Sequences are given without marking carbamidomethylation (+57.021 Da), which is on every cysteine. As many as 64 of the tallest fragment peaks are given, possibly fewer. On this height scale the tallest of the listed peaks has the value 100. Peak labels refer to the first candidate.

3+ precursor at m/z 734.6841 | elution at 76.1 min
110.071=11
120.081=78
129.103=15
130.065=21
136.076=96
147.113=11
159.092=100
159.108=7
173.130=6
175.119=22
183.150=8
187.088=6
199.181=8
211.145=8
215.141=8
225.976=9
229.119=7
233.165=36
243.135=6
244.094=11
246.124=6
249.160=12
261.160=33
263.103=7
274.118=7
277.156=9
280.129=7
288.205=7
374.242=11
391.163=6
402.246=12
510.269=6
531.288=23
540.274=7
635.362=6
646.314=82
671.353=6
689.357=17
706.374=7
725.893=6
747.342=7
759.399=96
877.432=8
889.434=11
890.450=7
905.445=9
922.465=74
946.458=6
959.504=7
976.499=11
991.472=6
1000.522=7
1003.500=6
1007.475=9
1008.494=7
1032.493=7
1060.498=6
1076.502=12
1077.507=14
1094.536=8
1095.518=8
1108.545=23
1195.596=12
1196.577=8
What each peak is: 175.119 = y1 +R; 288.205 = y2 +I; 402.246 = y3 +N; 531.288 = y4 +E; 646.314 = y5 +D; 759.399 = y6 +L; 922.465 = y7 +Y; 1108.545 = y8 +W; 261.160 = b2 +FL; 374.242 = b3 +I; 635.362 = b5 +FN; 1007.475 = b8 +ENE; 905.445 = y7-NH3; 1076.502 = b9-H2O; 1077.507 = b9-NH3; 233.165 = a2; 229.119 = int LD; 244.094 = int NE; 246.124 = int SW-CO; 249.160 = int YL-CO; 274.118 = int SW; 277.156 = int YL; 391.163 = int FNE; 120.081 = imm. F; 136.076 = imm. Y; 159.092 = imm. W
Call: FLIFNENESWYLDENIR
Match probability: 90%
Next best: none close
Formula: C102H144N24O31; Precursor mass error: -5.7 ppm; Intensity explained: 72%; Stretches of unproven order: F1-L2, F4-N5, E6-E8

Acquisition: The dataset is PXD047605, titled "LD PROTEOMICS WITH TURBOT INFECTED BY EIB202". The sample under study is from Scophthalmus maximus. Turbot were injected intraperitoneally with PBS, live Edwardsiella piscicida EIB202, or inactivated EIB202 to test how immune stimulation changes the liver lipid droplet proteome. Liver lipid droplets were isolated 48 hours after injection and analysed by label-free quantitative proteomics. Experimental condition: material: liver lipid droplets; time: 48 hours post-injection; treatment: PBS injection (control). The proteins underwent trypsin digestion. Tandem mass spectra were obtained on Q Exactive HF by means of HCD fragmentation.